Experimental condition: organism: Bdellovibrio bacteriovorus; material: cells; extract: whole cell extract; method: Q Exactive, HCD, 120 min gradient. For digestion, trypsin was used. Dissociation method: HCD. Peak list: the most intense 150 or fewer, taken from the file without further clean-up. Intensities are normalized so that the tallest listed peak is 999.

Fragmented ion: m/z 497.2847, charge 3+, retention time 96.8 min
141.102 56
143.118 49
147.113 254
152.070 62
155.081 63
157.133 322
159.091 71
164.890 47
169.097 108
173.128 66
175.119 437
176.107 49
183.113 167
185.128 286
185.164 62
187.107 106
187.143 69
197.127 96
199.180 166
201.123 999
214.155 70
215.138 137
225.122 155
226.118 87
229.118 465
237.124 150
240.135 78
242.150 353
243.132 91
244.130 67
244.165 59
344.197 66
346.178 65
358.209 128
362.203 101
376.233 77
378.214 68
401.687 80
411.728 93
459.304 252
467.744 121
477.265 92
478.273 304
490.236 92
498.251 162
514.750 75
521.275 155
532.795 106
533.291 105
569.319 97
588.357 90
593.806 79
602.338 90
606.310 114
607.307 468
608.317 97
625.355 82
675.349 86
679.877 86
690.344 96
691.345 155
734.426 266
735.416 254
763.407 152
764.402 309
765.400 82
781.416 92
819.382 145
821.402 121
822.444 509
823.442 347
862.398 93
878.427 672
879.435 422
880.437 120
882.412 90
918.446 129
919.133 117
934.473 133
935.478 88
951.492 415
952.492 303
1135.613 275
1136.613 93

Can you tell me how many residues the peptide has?
A total of 13 residues.

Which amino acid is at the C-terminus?
R, that is, arginine.

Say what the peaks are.
y1 +R (175.119); y4 +GVK (459.304); y6 +FE (735.416); y7 +S (822.444); y7++ (411.728); y8 +E (951.492); y9++ +L (532.795); y10 +A (1135.613); b2 +IQ (242.150); y8-NH3 (934.473); y12-H2O++ (679.877); b2-NH3 (225.122); a2 (214.155); y7 13C (823.442); y8-NH3 13C (935.478); y8 13C (952.492); y10 13C (1136.613)

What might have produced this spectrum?
IQIALESFEGVKR
Probability: 99%

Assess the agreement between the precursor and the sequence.
The theoretical value, m/z 497.2840, yields a relative error of +1.5 ppm.

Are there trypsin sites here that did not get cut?
Cleavage was missed after K12, for a total of 1.

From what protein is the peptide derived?
UDP-N-acetylmuramate:L-alanyl-gamma-D-glutamyl-meso-diaminopimelate ligase (B9G79_09325, A0A1Z3N8F0, Bdellovibrio bacteriovorus), residues 311 to 323 (other genes whose proteins hold it: 2).

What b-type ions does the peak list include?
b2.